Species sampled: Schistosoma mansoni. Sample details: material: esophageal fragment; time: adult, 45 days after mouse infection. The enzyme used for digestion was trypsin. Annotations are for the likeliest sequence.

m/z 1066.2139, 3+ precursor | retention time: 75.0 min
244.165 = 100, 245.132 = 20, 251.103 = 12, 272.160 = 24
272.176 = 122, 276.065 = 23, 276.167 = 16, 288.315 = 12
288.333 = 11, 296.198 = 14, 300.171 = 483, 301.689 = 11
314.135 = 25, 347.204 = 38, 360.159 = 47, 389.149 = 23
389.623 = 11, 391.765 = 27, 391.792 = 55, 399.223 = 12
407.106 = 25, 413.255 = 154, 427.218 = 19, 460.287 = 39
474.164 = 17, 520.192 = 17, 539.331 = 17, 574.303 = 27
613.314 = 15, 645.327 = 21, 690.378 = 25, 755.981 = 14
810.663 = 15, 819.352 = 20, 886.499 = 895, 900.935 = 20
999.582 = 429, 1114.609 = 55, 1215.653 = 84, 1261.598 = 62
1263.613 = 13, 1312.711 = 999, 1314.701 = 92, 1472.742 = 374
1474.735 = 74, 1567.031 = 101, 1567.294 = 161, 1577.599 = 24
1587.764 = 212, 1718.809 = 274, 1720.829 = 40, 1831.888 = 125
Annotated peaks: 276.167 -> y2 +TR | 347.204 -> y3 +A | 460.287 -> y4 +L | 690.378 -> y6 +TE | 886.499 -> y8 +PV | 999.582 -> y9 +I | 1114.609 -> y10 +D | 1215.653 -> y11 +T | 1312.711 -> y12 +P | 1472.742 -> y13 +C[+57.0215] | 1587.764 -> y14 +D | 1718.809 -> y15 +M | 1831.888 -> y16 +L | 245.132 -> int(LM) | 276.065 -> int(DC[+57.0215]) | 314.135 -> int(PTD) | 360.159 -> int(LMD) | 407.106 -> int(MDC[+57.0215]) | 427.218 -> int(PTDI) | 474.164 -> int(DC[+57.0215]PT) | 520.192 -> int(LMDC[+57.0215])
Likeliest peptide: VSFTTTVSARLW[+15.9949]LMDC[+57.0215]PTDIPVTELATR
Confidence: 0.85
Modified residues: oxidation on W12 and carbamidomethylation on C16
Elemental formula: C140H226N36O45S2
Precursor error: +8.0 ppm
Share of listed intensity explained: 68%
Neutral mass: 3195.620 Da
Termini: one end was not made by the enzyme
Order taken from the database: V1-W12, P21-V22, T23-E24, T27-R28